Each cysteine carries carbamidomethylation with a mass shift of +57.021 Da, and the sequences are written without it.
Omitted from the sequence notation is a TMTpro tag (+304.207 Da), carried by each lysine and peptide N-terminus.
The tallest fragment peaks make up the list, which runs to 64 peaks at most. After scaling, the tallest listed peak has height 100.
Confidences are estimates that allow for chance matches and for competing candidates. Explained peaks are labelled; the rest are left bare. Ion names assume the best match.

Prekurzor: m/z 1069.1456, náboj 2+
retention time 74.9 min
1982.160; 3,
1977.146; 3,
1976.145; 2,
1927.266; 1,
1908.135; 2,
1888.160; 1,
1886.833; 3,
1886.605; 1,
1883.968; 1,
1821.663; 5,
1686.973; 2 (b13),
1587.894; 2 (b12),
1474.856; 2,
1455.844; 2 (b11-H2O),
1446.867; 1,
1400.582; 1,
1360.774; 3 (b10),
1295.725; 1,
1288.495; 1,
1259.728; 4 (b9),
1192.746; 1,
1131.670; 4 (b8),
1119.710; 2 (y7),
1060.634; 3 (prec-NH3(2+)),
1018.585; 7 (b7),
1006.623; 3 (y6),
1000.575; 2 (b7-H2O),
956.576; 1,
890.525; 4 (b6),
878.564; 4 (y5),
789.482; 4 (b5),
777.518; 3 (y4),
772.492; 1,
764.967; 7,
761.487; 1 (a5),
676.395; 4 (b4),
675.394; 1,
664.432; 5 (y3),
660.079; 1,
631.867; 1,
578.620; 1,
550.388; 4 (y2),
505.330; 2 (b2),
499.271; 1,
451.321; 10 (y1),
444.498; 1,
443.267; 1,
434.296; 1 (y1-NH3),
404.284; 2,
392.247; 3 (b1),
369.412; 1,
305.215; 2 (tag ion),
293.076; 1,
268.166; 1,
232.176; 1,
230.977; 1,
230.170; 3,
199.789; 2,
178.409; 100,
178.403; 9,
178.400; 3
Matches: {"SIGNLTQLQTLNVK": "99%"}
Modified residues: only the fixed ones
Elemental formula: C82[13C]14H167N21[15N]4O28
Theoretical neutral mass: 2136.2763 Da
Precursor error: +0.1 ppm
Intensity explained: 32%
Protein: E3 ubiquitin-protein ligase LRSAM1 (LRSAM1, Q6UWE0)
Taxon: Homo sapiens
Measured neutral mass: 2136.277 Da
Residues whose order the peaks leave open: G3-N4

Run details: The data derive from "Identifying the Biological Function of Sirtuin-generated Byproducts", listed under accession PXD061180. Sampled organism(s): Homo sapiens. Experimental condition: strain: HCT116; material: cell lysate; extract: soluble fraction after 48-58 °C heat gradient; multiplexed treatments: water control, O-acetyl-ADP-ribose, ADP-ribose, nicotinamide, NAD, AMP (1 mM each). Digestion enzyme: trypsin. How were the spectra acquired? On Orbitrap Fusion Lumos, using HCD.